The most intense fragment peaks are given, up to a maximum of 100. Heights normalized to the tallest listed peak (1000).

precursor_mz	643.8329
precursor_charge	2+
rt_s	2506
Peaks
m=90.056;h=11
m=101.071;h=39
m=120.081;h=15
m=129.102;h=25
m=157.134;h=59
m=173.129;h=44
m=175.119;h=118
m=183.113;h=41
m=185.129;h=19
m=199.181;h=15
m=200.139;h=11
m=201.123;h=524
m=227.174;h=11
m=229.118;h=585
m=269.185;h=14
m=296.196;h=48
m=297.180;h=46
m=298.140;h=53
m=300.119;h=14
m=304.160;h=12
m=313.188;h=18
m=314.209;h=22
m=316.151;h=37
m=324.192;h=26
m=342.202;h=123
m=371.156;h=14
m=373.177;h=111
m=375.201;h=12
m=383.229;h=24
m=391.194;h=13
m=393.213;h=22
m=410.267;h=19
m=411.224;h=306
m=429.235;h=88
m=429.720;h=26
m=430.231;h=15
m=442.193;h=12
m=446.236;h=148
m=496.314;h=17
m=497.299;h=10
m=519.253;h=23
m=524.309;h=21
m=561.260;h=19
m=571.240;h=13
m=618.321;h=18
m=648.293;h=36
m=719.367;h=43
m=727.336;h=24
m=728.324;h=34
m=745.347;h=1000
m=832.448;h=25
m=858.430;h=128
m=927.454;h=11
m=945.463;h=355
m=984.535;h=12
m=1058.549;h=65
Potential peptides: {"DLLSLPSDAAER": "99%"}
PTMs: none; Calculated monoisotopic mass: 1285.6514 Da; Share of listed intensity explained: 84%; Source protein: 5'-nucleotidase family protein (MXAN_2661, Q1D8Z3); Protein positions: 711-722; Protein's organism: Myxococcus xanthus; Order not shown by the fragments: D1-L2
Fragment ions:
y7	745.35
b2	229.12
a2	201.12
y9	945.46
b4-18	411.22
y4	446.24
y8	858.43
b3	342.20
y1	175.12
y7^2+	373.18
b4	429.24
y10	1058.55
y6	648.29
y7-17	728.32
y8^2+	429.72
b3-18	324.19
y7-18	727.34
a3	314.21
b5-18	524.31
y5	561.26
internal-LL-28	199.18
internal-PSD	300.12
internal-PSDA	371.16
internal-PSDAAE	571.24
internal-PSDAA	442.19
y3	375.20
y2	304.16
internal-LL	227.17
y9-18	927.45

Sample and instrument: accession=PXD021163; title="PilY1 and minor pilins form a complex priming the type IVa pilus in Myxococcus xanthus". Sample: Myxococcus xanthus DK 1622. The sample: strain: DK1622 derivative. The protease used was trypsin. The instrument was Q Exactive.